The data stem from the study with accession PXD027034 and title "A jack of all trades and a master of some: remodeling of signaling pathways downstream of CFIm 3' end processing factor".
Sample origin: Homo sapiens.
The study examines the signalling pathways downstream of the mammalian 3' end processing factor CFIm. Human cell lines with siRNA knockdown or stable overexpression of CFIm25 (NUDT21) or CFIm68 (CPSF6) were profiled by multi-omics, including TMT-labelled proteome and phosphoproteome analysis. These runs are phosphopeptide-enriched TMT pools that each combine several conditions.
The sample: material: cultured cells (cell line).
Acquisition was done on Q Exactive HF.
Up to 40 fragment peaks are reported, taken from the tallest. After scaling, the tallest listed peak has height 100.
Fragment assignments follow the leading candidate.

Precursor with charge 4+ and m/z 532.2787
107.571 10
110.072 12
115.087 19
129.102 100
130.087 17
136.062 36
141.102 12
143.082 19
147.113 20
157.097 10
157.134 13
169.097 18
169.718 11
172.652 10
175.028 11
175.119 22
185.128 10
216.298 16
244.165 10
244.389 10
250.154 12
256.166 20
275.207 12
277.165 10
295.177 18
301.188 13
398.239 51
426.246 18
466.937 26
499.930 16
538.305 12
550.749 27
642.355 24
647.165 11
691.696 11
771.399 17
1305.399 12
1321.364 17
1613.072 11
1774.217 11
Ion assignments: none
ID: no confident match
Precursor neutral mass: 2125.086 Da